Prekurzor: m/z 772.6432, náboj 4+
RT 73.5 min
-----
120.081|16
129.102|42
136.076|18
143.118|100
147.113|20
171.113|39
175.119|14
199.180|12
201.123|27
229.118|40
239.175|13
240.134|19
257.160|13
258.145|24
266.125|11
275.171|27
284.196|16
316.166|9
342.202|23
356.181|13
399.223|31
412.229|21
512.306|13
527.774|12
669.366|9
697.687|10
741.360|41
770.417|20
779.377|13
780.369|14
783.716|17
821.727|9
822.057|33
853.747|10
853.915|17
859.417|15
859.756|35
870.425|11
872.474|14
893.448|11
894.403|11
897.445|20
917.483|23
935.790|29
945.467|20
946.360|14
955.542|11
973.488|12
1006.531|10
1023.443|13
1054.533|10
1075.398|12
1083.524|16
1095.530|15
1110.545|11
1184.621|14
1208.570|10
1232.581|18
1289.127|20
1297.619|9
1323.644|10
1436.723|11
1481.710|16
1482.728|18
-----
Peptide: GILDILDEENRLPQPSDQHFTSAVHQK, 0.99
Mods: none; Calculated monoisotopic mass: 3086.5421 Da; Mass error: +0.5 ppm; Intensity explained: 58%; Source protein: Unconventional myosin-VI (MYO6, Q9UM54); Species: Homo sapiens; Precursor neutral mass: 3086.544 Da
Marked peaks:
120.081	imm(F)
129.102	y1-18
143.118	a2
147.113	y1
171.113	b2
201.123	int LD-28
229.118	int LD
257.160	y2-18
258.145	y2-17
266.125	int QH
275.171	y2
284.196	b3
342.202	int ILD
399.223	b4
412.229	y3
512.306	b5
527.774	y9^2
669.366	y6
741.360	y13^2
770.417	y7
821.727	y21^3
853.915	y15^2
859.417	y22^3
859.756	b23^3
917.483	y8
1054.533	y9
1289.127	b23^2
1297.619	y11
1481.710	y13

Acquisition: The sample was obtained from Homo sapiens. Experimental condition: clinical group: histologically normal; time: fetal; material: gut; extract: basic reversed-phase peptide fractionation; method: basic reversed-phase fractionation, LTQ Orbitrap Elite; fraction: 20. Dissociation method: HCD.